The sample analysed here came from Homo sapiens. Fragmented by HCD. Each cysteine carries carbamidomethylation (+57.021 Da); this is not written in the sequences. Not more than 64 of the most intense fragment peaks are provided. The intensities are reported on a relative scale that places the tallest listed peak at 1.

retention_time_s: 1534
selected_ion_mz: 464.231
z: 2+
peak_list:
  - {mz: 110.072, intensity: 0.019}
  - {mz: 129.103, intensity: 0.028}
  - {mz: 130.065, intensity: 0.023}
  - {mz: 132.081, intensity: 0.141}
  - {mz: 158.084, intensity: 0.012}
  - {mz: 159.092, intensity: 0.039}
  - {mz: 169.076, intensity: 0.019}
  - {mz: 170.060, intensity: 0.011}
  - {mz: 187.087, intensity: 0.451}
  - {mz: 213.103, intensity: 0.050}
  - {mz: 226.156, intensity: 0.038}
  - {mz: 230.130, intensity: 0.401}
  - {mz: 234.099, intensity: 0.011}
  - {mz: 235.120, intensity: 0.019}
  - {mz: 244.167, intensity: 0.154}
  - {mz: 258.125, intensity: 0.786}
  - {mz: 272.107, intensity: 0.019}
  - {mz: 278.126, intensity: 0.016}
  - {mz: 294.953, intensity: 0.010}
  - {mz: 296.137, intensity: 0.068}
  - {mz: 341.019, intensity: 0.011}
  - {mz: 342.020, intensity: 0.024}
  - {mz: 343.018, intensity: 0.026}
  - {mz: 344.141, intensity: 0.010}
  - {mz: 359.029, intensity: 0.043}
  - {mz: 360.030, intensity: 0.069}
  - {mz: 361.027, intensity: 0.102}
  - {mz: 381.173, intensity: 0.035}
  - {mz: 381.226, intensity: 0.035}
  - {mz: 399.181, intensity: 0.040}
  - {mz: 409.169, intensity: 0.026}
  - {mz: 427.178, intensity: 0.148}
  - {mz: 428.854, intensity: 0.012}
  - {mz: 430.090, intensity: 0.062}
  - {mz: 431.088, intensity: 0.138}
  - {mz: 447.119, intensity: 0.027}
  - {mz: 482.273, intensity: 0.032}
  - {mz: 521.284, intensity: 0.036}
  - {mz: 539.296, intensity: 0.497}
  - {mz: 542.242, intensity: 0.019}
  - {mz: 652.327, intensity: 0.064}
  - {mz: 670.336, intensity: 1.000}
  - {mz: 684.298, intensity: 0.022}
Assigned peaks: {"670.34": "y6", "258.13": "b2", "539.30": "y5", "230.13": "a2", "244.17": "y2", "427.18": "int MGTH", "296.14": "int GTH", "652.33": "y6-H2O", "159.09": "imm(W)", "226.16": "y2-H2O", "521.28": "y5-H2O", "381.23": "y3", "482.27": "y4", "129.10": "y1-H2O", "684.30": "b6", "110.07": "imm(H)", "235.12": "int HP", "278.13": "int GTH-H2O"}
Best hit: AWMGTHPK (very strong)
PTMs: none
Explained intensity: 71%
Bond coverage: 5 of 7
From protein: tRNA-splicing endonuclease subunit Sen15 (TSEN15, Q8WW01)
Protein positions: 38-45
Precursor neutral mass: 926.447 Da